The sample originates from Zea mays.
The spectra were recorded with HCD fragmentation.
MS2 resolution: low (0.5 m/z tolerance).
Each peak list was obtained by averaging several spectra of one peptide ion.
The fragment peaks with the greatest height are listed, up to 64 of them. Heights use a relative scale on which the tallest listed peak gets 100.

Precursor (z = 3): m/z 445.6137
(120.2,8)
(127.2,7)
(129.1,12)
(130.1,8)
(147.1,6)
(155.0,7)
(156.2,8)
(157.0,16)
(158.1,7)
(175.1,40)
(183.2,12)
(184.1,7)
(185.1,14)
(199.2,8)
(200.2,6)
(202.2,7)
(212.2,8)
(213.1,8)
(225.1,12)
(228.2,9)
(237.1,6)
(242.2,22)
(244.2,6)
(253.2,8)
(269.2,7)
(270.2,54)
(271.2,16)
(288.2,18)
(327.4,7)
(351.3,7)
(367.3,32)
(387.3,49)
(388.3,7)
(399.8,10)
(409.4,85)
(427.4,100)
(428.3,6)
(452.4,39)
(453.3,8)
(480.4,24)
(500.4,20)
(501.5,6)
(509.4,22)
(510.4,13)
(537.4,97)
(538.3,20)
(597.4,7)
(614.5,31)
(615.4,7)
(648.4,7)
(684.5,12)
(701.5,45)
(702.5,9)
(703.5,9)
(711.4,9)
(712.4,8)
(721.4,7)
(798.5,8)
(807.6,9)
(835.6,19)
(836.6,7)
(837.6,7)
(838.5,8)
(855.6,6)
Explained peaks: 175.1 (y1+), 288.2 (y2+), 387.3 (y3+), 500.4 (y4+), 614.5 (y5+), 701.5 (y6+), 351.3 (y6++), 798.5 (y7+), 399.8 (y7++), 855.6 (y8+), 270.2 (b2+), 367.3 (b3+), 480.4 (b4+), 537.4 (b5+), 721.4 (b7+), 835.6 (b8+), 684.5 (y6-NH3+), 253.2 (b2-NH3+), 703.5 (b7-H2O+), 409.4 (b8-H2O++), 129.1 (a1+), 242.2 (a2+), 452.4 (a4+), 509.4 (a5+), 388.3 (y3+ isotope), 501.5 (y4+ isotope), 538.3 (b5+ isotope), 615.4 (y5+ isotope), 702.5 (y6+ isotope), 836.6 (b8+ isotope)
Match: RIPLGPSNIVLR [99%]
Calculated mass: 1333.8194 Da; Bond coverage: 10 of 11; Residues the ladder does not order: R1-I2